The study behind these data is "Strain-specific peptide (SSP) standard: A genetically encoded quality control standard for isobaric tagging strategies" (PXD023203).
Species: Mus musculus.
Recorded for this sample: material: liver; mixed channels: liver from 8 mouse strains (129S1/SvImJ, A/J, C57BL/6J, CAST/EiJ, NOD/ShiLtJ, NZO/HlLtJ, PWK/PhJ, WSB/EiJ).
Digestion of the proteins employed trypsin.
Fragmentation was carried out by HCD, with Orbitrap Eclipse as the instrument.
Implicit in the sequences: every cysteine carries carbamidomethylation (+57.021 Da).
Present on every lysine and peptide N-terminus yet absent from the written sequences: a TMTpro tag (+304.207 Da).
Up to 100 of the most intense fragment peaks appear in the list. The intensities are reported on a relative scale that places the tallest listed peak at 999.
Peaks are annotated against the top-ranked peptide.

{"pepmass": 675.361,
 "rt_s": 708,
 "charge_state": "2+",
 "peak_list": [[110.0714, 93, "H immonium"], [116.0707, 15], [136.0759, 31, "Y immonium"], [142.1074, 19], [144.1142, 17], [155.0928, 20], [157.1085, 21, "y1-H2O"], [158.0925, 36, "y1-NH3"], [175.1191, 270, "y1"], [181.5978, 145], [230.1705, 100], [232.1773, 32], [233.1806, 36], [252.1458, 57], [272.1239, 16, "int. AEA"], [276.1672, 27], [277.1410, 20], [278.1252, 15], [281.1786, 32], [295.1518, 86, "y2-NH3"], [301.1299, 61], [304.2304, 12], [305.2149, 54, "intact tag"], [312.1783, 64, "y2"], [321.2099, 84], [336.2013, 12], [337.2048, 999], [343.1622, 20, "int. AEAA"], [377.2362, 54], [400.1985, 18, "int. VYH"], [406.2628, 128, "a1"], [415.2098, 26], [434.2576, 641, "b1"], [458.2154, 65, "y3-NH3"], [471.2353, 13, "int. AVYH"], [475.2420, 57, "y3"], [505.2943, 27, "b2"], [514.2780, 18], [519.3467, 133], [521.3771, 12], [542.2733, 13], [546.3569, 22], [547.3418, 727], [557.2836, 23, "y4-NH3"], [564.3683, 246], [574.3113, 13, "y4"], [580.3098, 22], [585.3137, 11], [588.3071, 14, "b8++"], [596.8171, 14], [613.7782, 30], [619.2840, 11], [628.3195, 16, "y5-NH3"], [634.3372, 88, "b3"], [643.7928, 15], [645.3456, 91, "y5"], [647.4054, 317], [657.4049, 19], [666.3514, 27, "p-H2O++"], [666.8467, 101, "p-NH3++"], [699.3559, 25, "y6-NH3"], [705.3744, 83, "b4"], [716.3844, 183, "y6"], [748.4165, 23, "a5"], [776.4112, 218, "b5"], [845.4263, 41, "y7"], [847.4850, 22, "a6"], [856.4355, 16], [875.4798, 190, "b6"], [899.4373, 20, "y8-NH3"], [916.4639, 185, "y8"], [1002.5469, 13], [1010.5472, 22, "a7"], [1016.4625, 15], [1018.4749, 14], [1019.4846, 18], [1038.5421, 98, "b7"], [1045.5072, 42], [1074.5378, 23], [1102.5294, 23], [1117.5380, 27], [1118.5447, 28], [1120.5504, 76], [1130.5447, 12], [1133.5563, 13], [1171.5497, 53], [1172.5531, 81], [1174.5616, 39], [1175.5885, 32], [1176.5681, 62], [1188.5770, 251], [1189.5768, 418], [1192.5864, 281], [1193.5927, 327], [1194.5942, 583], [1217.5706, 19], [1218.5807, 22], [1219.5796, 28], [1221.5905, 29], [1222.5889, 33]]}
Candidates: {"EAEAAVYHR": "99%"}
Modifications: only the fixed ones | Molecular formula: C53[13C]7H93N15[15N]2O18 | Calculated monoisotopic mass: 1348.7060 Da | Bond coverage: 8 of 8 | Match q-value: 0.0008 | Protein match: Pyruvate kinase PKLR (Pklr, P53657) | Organism: Mus musculus | Observed mass: 1348.707 Da